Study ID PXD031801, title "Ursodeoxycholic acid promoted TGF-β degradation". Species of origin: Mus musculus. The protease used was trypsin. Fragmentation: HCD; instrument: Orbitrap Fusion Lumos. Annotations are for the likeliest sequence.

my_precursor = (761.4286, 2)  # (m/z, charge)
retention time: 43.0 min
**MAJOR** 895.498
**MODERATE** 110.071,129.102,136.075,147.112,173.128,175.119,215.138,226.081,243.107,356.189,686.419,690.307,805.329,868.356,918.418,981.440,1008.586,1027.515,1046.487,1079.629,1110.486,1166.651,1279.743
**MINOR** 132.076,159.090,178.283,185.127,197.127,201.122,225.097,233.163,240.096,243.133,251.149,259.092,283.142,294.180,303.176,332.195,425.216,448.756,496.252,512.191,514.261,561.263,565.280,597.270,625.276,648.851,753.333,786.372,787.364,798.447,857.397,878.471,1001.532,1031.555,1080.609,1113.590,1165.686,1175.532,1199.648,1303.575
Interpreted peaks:
ion	m/z
y1 +R	175.119
y7	798.447
y8 +P	895.498
y9 +L	1008.586
y10 +A	1079.629
y11 +S	1166.651
y12 +L	1279.743
b2 +NQ	243.107
b3 +L	356.189
b5 +SA	514.261
y8-NH3	878.471
b2-H2O	225.097
b2-NH3	226.081
b4-H2O	425.216
b5-H2O	496.252
Likeliest peptide: NQLSALPPELGNLR
Certainty: highly likely, 90%
Mods: none | Formula: C66H112N20O21 | Calculated monoisotopic mass: 1520.8311 Da | Explained intensity: 39% | Backbone bonds with an ion: 7 of 13 | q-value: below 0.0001 | Protein match: Protein scribble homolog (Scrib, Q80U72) | Position in protein: 207-220 | Protein's organism: Mus musculus | Precursor neutral mass: 1520.843 Da | Stretches of unproven order: N1-Q2, P8-L13